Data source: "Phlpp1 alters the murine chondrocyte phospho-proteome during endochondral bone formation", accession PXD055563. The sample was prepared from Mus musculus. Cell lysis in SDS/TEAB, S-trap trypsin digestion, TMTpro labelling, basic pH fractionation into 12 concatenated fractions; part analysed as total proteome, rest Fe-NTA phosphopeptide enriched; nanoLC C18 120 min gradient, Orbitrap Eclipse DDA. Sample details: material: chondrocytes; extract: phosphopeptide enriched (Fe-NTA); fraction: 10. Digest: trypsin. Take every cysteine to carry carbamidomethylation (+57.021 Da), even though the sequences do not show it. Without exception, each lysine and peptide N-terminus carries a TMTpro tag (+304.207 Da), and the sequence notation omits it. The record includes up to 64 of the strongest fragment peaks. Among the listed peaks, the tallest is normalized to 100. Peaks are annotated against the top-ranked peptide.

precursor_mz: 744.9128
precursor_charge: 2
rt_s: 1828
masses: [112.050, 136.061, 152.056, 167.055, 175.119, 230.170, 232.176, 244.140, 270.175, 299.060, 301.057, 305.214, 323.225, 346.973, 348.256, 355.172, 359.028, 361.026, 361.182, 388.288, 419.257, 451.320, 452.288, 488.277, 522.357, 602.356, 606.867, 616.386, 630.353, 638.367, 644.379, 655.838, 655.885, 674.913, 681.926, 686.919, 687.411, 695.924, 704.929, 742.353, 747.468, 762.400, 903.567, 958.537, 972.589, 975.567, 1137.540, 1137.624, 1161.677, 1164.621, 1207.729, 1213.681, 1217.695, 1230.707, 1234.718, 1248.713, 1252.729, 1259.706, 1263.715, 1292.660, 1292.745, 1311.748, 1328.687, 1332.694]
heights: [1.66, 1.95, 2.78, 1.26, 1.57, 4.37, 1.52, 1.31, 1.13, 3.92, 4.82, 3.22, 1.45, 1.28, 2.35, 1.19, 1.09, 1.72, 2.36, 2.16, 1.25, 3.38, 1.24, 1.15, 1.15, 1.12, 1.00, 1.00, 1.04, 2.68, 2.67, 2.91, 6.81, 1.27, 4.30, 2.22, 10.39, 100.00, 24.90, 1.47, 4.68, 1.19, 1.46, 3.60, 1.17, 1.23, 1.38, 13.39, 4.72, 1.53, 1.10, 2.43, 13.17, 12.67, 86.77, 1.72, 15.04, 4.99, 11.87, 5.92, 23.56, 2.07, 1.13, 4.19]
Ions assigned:
451.32	y1
522.36	y2
747.47	y4
903.57	y5
452.29	y5^2
419.26	b1
742.35	b3
972.59	y6-H3PO4
488.28	b2-H3PO4
644.38	b3-H3PO4
695.92	prec-H3PO4^2
305.21	whole tag
Top candidate: NS[Phospho]RPQAK
Match confidence: 0.99
Modifications: phosphorylation on S2; Molecular formula: C48[13C]14H108N15[15N]4O20P; Theoretical neutral mass: 1487.8107 Da; Error: +0.3 ppm; Backbone bonds with an ion: 5 of 6; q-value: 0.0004; Protein match: Coiled-coil domain-containing protein 9 (Ccdc9, Q8VC31); Taxon: Mus musculus; Measured neutral mass: 1487.811 Da; Order taken from the database: P4-Q5